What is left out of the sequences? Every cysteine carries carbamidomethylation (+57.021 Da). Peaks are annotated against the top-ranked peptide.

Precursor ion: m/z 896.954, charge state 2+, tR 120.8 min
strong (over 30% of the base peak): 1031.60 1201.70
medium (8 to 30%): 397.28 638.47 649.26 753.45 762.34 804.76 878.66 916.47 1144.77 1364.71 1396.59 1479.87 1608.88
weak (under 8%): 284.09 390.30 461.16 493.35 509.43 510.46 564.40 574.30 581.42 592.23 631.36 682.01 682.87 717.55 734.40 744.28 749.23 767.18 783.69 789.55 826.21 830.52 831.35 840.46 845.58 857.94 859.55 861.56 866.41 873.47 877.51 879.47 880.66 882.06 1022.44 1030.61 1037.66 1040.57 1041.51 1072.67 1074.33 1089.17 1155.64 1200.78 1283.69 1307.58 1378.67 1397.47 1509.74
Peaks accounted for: y2 +VR(+10.01) 284.09, y3 +I 397.28, y5 +QI 638.47, y6 +D 753.45, y7 +Y 916.47, y8 +D 1031.60, y9 +I 1144.77, y10 +G 1201.70, y11 +Y 1364.71, y11(2+) 682.87, y12 +D 1479.87, y13(2+) +E 804.76, y14(2+) +L 861.56, b5 592.23, b6 +G 649.26, b7 +I 762.34, b8 +D 877.51, b9 +Y 1040.57, b10 +D 1155.64, b11 +Q 1283.69, b12 +I 1396.59, b13 +I 1509.74, y4-17 493.35, b5-18 574.30, b6-18 631.36, b7-18 744.28, b8-18 859.55, b9-18 1022.44, b12-18 1378.67, a5 564.40, a7 734.40, y13 or b14 1608.88, b9 M+1 1041.51, b12 M+1 1397.47
Best match: ALEDYGIDYDQIIVR(+10.01)
Chance of being right: 0.99
Mods: a heavy SILAC label on R15 | Share of listed intensity explained: 78% | From protein: Universal stress protein family protein (NWMN_1600, A0A0H3K8R0) | Protein positions: 70-84 | Organism: Staphylococcus aureus | Neutral mass: 1791.893 Da

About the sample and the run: The sample material stems from Staphylococcus aureus subsp. aureus str. Newman. Protease for the digest: trypsin. Fragmentation = CID. Fragments were measured at unit resolution, so match them within 0.5 m/z.